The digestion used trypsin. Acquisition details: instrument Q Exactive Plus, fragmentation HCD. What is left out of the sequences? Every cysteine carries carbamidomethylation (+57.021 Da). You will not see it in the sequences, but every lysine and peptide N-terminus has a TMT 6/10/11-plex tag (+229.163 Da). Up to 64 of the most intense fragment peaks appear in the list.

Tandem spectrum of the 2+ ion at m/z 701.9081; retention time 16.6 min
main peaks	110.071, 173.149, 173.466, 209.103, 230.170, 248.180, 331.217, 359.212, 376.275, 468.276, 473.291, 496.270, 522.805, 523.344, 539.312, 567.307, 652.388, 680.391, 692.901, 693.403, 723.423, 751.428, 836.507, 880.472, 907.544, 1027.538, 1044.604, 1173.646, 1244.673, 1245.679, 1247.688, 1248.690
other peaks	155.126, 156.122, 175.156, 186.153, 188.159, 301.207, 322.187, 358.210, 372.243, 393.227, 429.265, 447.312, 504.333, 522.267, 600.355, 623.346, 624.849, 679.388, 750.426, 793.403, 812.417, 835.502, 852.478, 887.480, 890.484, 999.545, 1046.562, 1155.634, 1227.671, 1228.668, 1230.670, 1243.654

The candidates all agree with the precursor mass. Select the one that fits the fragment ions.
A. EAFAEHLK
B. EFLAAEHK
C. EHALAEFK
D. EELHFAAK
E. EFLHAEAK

C, sequence EHALAEFK. Per candidate, the matched b and y ions number 5 for A, 6 for B, 15 for C, 6 for D and 6 for E.

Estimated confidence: 99%
Explained peaks: 230.170 = tag ion | 723.423 = y4 | 359.212 = b1 | 567.307 = b3 | 836.507 = y5 | 907.544 = y6 | 496.270 = b2 | 680.391 = b4 | 523.344 = y2 | 1044.604 = y7 | 880.472 = b6 | 376.275 = y1 | 751.428 = b5 | 652.388 = y3 | 331.217 = a1 | 110.071 = imm(H) | 468.276 = a2 | 693.403 = precursor-H2O++ isotope | 539.312 = a3 | 692.901 = precursor-H2O++ | 1027.538 = b7 | 209.103 = HA internal | 522.805 = y7++ | 852.478 = a6 | 999.545 = a7 | 322.187 = HAL internal | 393.227 = HALA internal